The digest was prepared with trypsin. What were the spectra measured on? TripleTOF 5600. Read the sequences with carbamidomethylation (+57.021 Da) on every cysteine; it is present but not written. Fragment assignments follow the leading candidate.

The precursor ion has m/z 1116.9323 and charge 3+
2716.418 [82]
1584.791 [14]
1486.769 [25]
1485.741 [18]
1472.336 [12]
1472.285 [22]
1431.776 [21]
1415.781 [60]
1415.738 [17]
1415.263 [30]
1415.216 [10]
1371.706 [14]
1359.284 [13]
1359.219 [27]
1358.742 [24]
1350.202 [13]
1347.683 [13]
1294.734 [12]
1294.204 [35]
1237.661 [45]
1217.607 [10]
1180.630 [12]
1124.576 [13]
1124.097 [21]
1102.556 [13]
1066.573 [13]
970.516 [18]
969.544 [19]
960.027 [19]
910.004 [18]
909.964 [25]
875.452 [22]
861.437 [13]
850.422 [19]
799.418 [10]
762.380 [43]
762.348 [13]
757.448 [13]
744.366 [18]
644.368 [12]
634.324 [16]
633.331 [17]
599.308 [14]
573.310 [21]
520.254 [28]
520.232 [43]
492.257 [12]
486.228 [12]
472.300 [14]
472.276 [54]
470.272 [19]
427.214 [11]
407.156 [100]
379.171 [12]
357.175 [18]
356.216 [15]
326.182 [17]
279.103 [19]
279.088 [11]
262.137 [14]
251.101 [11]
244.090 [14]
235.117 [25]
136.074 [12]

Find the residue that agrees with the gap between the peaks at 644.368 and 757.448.
A gap of 113.080 fits leucine or isoleucine (L/I), residue mass 113.084.

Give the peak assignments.
262.137 = y(2), 472.276 = y(4), 644.368 = y(6), 757.448 = y(7), 969.544 = y(9), 1371.706 = y(13), 1485.741 = y(14), 861.437 = y(16)++, 909.964 = y(17)++, 1124.097 = y(21)++, 1180.630 = y(22)++, 1237.661 = y(23)++, 1294.204 = y(24)++, 2716.418 = y(25), 1415.263 = y(26)++, 279.103 = b(2), 407.156 = b(3), 520.232 = b(4), 633.331 = b(5), 762.380 = b(6), 875.452 = b(7), 1217.607 = b(10), 1066.573 = b(19)++, 1350.202 = y(25)-NH3++, 744.366 = b(6)-H2O, 251.101 = a(2), 235.117 = internal PH, 356.216 = internal IIE, 357.175 = internal DQI, 136.074 = imm(Y)

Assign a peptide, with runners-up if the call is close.
- YDQIIEINLDTLVPHVNGPFTPDLATPIDK (0.99)

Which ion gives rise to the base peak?
The ion b(3) gives the peak at m/z 407.156; it corresponds to the first 3 residues (YDQ), charge 1+.